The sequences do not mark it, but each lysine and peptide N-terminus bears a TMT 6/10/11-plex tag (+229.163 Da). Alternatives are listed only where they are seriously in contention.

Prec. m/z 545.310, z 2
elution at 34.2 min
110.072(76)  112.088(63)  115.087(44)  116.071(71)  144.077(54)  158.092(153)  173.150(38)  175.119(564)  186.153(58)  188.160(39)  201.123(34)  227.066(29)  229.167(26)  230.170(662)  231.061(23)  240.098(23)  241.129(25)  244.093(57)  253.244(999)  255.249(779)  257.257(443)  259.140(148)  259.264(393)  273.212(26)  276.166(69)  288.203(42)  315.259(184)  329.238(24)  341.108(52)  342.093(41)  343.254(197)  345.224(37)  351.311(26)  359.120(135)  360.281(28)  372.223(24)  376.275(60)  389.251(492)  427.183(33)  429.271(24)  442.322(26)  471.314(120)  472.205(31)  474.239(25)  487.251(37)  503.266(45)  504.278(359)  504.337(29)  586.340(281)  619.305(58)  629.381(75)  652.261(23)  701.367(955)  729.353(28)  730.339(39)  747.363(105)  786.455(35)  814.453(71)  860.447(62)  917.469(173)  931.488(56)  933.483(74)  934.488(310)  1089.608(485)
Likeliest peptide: IQDDITR (firm)
Mods: only the fixed ones
Chemical formula: C43[13C]4H81N12[15N]O16
Calculated mass: 1088.6029 Da
Backbone bonds with an ion: 6 of 6
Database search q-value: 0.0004
Protein: Ubiquitin carboxyl-terminal hydrolase (KIW84_045938, A0A9D5AXF6)
Protein positions: 452-458
Matched peaks: y1 at 175.119 | y2 at 276.166 | y3 at 389.251 | y4 at 504.278 | y5 at 619.305 | y6 at 747.363 | b1 at 343.254 | b2 at 471.314 | b3 at 586.340 | b4 at 701.367 | b5 at 814.453 | y1-17 at 158.092 | y2-17 at 259.140 | y3-17 at 372.223 | y4-17 at 487.251 | y6-18 at 729.353 | y6-17 at 730.339 | a1 at 315.259 | a5 at 786.455 | p at 1089.608 | int QDD at 359.120 | int QDDI at 472.205 | imm. R-17 at 112.088 | cleaved tag at 230.170

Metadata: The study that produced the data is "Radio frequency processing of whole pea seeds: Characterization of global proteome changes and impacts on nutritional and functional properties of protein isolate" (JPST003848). Origin (species): Lathyrus oleraceus subsp. oleraceus. Experimental condition: material: seed protein isolate. The protease here was trypsin. For these measurements the instrument was Q Exactive.